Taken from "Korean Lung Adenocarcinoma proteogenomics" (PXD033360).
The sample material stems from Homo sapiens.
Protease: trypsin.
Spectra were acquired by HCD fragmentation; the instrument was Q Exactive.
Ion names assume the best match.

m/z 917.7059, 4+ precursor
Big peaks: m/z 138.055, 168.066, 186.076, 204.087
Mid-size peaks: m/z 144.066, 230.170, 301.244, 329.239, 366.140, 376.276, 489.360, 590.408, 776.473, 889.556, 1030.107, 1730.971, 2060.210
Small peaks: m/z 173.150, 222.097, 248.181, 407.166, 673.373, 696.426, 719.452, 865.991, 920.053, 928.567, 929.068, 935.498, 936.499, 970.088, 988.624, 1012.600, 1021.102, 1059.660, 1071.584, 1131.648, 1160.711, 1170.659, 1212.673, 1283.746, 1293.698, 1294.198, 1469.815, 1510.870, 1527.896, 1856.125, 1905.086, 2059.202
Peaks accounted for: 138.055 is oxonium HexNAc fragment, 144.066 is oxonium HexNAc fragment, 168.066 is oxonium HexNAc-2H2O, 186.076 is oxonium HexNAc-H2O, 204.087 is oxonium HexNAc, 230.170 is cleaved tag, 301.244 is a1, 329.239 is b1, 366.140 is oxonium HexHexNAc, 376.276 is y1, 489.360 is y2, 590.408 is y3, 696.426 is b5, 719.452 is y4, 776.473 is y5, 889.556 is y6, 928.567 is Y0++, 929.068 is Y0++ 13C, 988.624 is y7, 1030.107 is Y1++, 1059.660 is y8, 1131.648 is Y2++, 1160.711 is y9, 1212.673 is Y3++, 1293.698 is Y4++, 1294.198 is Y4++ 13C, 1510.870 is y13-NH3, 1527.896 is y13, 1856.125 is Y0, 2059.202 is Y1, 2060.210 is Y1 13C
Peptide call: (tmt)-VPGNVTAVLGETLK(tmt), glycosylated (about 1810 Da of glycan, composition uncertain), taking the precursor as the M+2 isotope peak
Confidence: probable, 90%
Observed mass: 3666.794 Da